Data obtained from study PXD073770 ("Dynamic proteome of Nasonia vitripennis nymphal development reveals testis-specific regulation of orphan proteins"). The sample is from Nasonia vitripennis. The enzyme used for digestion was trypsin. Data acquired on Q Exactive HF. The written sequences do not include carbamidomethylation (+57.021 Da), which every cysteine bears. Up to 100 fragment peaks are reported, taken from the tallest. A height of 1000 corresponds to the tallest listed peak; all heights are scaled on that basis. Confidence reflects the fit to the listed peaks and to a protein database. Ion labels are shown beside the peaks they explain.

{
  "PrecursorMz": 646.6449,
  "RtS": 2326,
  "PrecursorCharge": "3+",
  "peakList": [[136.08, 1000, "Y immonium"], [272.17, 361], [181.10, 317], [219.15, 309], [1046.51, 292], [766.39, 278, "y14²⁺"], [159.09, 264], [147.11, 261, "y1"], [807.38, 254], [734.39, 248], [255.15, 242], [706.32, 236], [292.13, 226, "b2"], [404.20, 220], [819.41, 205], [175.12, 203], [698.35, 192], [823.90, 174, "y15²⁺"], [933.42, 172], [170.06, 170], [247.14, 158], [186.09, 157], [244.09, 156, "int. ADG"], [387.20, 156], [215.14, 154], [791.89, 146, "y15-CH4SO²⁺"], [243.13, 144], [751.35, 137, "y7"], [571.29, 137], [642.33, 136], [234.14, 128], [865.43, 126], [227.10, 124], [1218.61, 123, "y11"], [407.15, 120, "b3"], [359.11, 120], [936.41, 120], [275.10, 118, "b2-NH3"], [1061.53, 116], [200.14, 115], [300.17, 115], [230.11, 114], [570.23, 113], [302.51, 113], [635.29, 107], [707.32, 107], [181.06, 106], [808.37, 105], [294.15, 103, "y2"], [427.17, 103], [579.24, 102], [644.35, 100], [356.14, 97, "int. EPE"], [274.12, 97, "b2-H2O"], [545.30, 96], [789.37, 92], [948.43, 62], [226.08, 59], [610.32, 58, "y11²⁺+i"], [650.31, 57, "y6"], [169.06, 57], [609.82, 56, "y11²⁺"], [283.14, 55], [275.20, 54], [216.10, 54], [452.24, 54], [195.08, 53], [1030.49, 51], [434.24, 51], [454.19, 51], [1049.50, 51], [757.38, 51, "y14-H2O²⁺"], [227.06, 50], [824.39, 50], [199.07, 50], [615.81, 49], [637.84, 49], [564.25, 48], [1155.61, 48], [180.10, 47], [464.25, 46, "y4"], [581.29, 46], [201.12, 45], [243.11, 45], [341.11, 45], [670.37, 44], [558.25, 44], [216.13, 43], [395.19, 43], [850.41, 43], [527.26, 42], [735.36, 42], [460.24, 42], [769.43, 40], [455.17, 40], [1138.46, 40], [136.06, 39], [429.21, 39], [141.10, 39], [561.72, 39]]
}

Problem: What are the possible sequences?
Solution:
- YQDPSEPEKITADGIM[+15.9949]K (prob. 99%)